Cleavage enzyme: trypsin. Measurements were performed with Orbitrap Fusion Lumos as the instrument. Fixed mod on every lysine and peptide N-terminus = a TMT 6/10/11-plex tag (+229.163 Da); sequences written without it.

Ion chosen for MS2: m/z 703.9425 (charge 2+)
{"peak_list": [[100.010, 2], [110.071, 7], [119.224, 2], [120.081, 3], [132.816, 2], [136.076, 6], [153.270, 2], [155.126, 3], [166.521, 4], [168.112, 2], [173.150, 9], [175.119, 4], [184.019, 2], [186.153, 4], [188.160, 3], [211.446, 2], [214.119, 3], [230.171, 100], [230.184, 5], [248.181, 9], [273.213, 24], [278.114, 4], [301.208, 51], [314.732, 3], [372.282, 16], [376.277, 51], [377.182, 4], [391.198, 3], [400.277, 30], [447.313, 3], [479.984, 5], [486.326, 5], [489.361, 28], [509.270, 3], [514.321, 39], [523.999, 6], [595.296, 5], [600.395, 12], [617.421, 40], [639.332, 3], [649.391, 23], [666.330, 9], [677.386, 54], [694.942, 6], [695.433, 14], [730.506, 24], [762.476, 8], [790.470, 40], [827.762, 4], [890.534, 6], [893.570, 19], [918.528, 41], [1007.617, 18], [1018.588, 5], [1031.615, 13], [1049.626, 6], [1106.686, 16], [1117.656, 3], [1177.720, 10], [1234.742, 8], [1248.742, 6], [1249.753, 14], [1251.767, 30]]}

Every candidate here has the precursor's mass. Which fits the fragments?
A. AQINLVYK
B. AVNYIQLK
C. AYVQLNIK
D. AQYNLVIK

Answer: B (AVNYIQLK).

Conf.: 99%
Explained peaks:
  376.28 y1
  489.36 y2
  617.42 y3
  730.51 y4
  893.57 y5
  1007.62 y6
  1106.69 y7
  301.21 b1
  400.28 b2
  514.32 b3
  677.39 b4
  790.47 b5
  918.53 b6
  1031.62 b7
  600.40 y3-NH3
  273.21 a1
  372.28 a2
  486.33 a3
  649.39 a4
  762.48 a5
  890.53 a6
  694.94 prec-H2O++
  695.43 prec-NH3++
  214.12 int VN
  278.11 int NY
  377.18 int VNY
  391.20 int NYI
  136.08 imm. Y
  230.17 cleaved tag